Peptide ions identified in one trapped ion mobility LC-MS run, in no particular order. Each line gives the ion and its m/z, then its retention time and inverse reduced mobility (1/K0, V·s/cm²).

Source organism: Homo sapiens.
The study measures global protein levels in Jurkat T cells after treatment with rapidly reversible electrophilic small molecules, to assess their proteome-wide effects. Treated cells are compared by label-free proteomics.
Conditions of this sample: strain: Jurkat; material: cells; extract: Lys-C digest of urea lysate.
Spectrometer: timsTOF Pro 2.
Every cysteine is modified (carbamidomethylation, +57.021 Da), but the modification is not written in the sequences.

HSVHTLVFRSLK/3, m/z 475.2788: 21.8 min, 1/K0 0.814
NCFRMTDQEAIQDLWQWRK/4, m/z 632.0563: 38.7 min, 1/K0 0.901
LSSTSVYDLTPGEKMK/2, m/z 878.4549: 28.3 min, 1/K0 1.141
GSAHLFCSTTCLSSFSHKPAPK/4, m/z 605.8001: 26.1 min, 1/K0 0.892
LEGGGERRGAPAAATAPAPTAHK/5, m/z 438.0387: 15.5 min, 1/K0 0.811
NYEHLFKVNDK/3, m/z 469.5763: 23.6 min, 1/K0 0.782
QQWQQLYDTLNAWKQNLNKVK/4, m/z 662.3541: 44.2 min, 1/K0 0.897
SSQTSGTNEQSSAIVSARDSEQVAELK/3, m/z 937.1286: 26.7 min, 1/K0 1.129
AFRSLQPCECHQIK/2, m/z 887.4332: 20.5 min, 1/K0 1.101
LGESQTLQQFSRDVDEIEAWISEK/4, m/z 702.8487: 54.5 min, 1/K0 0.902
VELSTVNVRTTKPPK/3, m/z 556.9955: 21.7 min, 1/K0 0.842
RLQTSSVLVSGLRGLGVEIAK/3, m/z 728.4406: 38.1 min, 1/K0 1.033
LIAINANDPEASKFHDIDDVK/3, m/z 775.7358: 30.5 min, 1/K0 1.016
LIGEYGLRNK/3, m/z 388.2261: 23.1 min, 1/K0 0.731
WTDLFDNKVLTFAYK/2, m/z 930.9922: 42.8 min, 1/K0 1.156
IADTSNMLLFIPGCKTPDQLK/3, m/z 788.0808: 40.1 min, 1/K0 0.924
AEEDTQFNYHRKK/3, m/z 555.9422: 14.4 min, 1/K0 0.771
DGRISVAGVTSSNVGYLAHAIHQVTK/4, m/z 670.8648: 37.2 min, 1/K0 0.946
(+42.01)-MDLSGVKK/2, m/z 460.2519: 25.7 min, 1/K0 0.816
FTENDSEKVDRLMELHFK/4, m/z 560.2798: 32.0 min, 1/K0 0.814
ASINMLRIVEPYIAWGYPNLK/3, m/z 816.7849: 49.2 min, 1/K0 1.058
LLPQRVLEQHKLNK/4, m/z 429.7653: 22.3 min, 1/K0 0.745
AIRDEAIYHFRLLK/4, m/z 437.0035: 30.6 min, 1/K0 0.742
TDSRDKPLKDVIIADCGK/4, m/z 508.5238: 23.6 min, 1/K0 0.833
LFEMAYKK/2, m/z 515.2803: 25.3 min, 1/K0 0.881
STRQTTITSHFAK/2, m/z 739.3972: 17.8 min, 1/K0 0.992
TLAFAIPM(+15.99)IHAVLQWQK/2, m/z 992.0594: 44.5 min, 1/K0 1.222
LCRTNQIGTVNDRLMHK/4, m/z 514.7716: 21.1 min, 1/K0 0.846
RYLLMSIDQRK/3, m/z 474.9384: 26.2 min, 1/K0 0.810
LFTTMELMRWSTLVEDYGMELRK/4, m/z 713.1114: 50.8 min, 1/K0 0.924
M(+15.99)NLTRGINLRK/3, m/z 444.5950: 19.8 min, 1/K0 0.741
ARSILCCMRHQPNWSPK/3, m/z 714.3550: 24.1 min, 1/K0 0.939
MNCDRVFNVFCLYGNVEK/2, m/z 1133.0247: 40.7 min, 1/K0 1.242
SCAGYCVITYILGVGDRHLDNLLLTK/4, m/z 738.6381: 51.3 min, 1/K0 0.950
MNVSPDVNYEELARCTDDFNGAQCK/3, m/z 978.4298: 34.8 min, 1/K0 0.931
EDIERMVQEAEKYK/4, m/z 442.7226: 32.9 min, 1/K0 0.759
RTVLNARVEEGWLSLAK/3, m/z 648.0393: 34.2 min, 1/K0 0.921
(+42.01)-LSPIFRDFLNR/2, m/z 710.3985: 33.9 min, 1/K0 1.073
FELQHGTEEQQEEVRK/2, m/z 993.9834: 19.7 min, 1/K0 1.135
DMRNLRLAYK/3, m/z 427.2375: 24.8 min, 1/K0 0.716
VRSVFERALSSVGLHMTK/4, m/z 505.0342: 34.3 min, 1/K0 0.808
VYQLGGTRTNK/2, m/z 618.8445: 17.4 min, 1/K0 0.954
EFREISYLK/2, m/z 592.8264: 27.5 min, 1/K0 0.940
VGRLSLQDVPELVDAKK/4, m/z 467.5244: 33.1 min, 1/K0 0.778
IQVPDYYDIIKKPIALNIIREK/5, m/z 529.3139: 40.9 min, 1/K0 0.825
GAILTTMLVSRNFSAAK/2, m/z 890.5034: 36.5 min, 1/K0 1.167
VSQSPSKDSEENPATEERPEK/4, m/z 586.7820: 15.4 min, 1/K0 0.831
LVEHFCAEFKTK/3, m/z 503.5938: 24.7 min, 1/K0 0.792
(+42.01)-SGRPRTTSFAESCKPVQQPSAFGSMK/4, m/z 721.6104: 25.9 min, 1/K0 0.958
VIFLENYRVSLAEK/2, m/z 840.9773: 36.0 min, 1/K0 1.110
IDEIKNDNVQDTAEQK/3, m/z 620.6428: 19.4 min, 1/K0 0.843
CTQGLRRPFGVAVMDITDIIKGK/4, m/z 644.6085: 41.0 min, 1/K0 0.941
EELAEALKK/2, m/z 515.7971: 21.5 min, 1/K0 0.860
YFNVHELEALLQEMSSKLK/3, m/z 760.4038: 51.2 min, 1/K0 1.009
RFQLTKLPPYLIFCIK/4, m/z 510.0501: 43.2 min, 1/K0 0.814
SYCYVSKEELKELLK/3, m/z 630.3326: 32.7 min, 1/K0 0.903
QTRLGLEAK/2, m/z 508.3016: 18.4 min, 1/K0 0.868
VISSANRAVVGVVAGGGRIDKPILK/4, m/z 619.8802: 28.8 min, 1/K0 0.946
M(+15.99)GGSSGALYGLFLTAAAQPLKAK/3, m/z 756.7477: 44.0 min, 1/K0 1.063